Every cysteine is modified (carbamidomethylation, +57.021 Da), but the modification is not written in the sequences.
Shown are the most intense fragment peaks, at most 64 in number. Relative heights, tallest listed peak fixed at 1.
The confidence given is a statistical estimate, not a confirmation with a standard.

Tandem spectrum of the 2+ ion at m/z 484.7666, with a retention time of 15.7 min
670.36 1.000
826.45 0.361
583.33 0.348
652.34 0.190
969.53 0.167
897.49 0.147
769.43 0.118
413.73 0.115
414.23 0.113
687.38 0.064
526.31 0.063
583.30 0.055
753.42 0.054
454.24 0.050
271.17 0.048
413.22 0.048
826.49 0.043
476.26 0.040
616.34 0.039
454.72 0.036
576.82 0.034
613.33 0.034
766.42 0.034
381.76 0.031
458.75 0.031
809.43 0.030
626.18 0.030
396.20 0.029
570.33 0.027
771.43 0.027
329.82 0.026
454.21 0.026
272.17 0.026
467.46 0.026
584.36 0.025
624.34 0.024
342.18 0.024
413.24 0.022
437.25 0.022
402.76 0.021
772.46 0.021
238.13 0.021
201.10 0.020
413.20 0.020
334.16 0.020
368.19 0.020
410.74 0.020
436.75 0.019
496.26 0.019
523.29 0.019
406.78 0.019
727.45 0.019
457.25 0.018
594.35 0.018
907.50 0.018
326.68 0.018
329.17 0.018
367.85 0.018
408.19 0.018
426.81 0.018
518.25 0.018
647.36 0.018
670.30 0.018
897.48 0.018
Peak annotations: 413.22 [y3], 526.31 [y4], 583.33 [y5], 670.36 [y6], 769.43 [y7], 826.45 [y8], 413.73 [y8++], 897.49 [y9], 396.20 [y3-NH3], 652.34 [y6-H2O], 326.68 [y6-H2O++], 809.43 [y8-NH3], 368.19 [b5-H2O], 476.26 [parent-NH3++]
ID: AAGVSGLHTR
Certainty: 99%
Competing matches: none in contention
Monoisotopic mass: 967.5199 Da | Precursor error: -1.3 ppm | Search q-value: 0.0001 | Observed mass: 967.519 Da | Specificity: one end was not made by the enzyme | Order not fixed by the main ion series: H8-R10

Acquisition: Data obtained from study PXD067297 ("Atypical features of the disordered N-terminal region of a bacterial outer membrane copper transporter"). Sample origin: Caulobacter vibrioides NA1000. Enzymatic digestion was performed using trypsin. Instrument for these spectra: timsTOF Pro.